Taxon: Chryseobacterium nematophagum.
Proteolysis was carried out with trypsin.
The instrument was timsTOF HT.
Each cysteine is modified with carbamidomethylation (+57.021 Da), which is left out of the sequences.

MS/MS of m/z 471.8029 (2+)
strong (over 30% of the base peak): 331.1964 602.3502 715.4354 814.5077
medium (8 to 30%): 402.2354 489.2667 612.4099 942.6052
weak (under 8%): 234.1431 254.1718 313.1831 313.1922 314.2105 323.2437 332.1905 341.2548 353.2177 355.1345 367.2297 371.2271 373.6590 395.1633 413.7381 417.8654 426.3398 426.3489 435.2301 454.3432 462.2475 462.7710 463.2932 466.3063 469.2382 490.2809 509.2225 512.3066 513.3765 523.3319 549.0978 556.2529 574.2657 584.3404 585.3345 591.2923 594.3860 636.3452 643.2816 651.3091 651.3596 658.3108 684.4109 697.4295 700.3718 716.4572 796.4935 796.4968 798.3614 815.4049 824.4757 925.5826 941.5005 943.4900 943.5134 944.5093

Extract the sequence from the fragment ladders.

The precursor at m/z 471.8029, charge 2+, has a neutral mass of 941.591 Da.

From a start of water plus a proton (19.018), the y ions read from the C-terminal end:
y2 234.1431: +215.1253 = possibly K + S (order not shown)
y3 331.1964: +97.0533 = P
y4 402.2354: +71.0390 = A
y5 489.2667: +87.0313 = S
y6 602.3502: +113.0835 = L/I
y7 715.4354: +113.0852 = L/I
y8 814.5077: +99.0723 = V
From the last y ion to the whole peptide (MH+): 128.09 = K

b series from the N-terminal end, starting value H+ (1.007):
b? 341.2548: +340.2475 = an unresolved gap
b? 454.3432: +113.0884 = L/I
b? 612.4099: +158.0667 = possibly A + S, or G + T (order not shown)
b? 796.4935: +184.0836 = possibly P + S (order not shown)
Last b -> MH+ - H2O (whole peptide): 128.09 = K

Joining the ladders at b 796.4935 and y 234.1431: 87.03 = S

The matching peptide is KVILSAPSK; 941.591 Da is its calculated mass. The masses do not tell L from I, so that choice is not read from the ladders.

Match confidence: near certain, 99%
Interpreted peaks:
234.1431 y2
313.1831 y3-H2O
323.2437 b3-H2O
331.1964 y3
341.2548 b3
402.2354 y4
454.3432 b4
463.2932 parent-NH3^2+
489.2667 y5
584.3404 y6-H2O
602.3502 y6
612.4099 b6
697.4295 y7-H2O
715.4354 y7
796.4935 b8
814.5077 y8
942.6052 parent